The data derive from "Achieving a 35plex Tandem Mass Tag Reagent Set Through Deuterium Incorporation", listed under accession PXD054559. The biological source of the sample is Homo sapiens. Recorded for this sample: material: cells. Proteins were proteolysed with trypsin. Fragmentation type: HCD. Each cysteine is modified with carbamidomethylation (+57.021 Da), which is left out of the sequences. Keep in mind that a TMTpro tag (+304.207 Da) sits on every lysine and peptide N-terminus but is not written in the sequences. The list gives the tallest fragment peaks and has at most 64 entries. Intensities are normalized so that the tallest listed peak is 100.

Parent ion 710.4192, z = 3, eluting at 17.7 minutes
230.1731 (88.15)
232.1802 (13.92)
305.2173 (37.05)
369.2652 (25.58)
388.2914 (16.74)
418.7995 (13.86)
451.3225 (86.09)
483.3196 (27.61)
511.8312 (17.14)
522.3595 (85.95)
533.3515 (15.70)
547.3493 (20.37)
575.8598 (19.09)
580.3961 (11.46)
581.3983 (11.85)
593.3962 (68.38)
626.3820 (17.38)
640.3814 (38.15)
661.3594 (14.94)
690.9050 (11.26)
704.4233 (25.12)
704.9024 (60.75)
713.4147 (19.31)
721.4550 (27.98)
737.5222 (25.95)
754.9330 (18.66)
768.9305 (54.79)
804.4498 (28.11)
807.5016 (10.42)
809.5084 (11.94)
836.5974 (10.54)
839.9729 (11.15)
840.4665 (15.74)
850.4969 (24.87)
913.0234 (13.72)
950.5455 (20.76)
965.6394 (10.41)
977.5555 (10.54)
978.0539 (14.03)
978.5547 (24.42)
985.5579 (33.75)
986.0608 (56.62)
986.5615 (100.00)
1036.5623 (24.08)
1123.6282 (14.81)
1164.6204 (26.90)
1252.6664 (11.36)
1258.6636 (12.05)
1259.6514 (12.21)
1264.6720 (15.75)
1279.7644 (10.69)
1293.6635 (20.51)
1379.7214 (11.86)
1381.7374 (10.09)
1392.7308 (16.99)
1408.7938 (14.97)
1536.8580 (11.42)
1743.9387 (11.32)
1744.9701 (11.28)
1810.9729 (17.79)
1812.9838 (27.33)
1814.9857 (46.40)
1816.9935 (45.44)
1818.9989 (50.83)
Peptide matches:
1) KVEGAGEEQAAK, very high, 99%
Mods: only the fixed ones
Calculated mass: 2128.2310 Da
Precursor error: +2.3 ppm
Residues the ladder does not order: none
Identified fragments: [(305.2173, "intact tag"), (369.2652, "b1^2"), (418.7995, "b2^2"), (451.3225, "y1"), (483.3196, "b3^2"), (511.8312, "b4^2"), (522.3595, "y2"), (547.3493, "b5^2"), (575.8598, "b6^2"), (593.3962, "y3"), (640.3814, "b7^2"), (704.4233, "parent-H2O^3"), (704.9024, "b8^2"), (721.4550, "y4"), (737.5222, "b1"), (768.9305, "b9^2"), (804.4498, "b10^2"), (836.5974, "b2"), (839.9729, "b11^2"), (850.4969, "y5"), (965.6394, "b3"), (1036.5623, "y7"), (1164.6204, "y9"), (1279.7644, "b7"), (1293.6635, "y10"), (1392.7308, "y11"), (1408.7938, "b8"), (1536.8580, "b9")]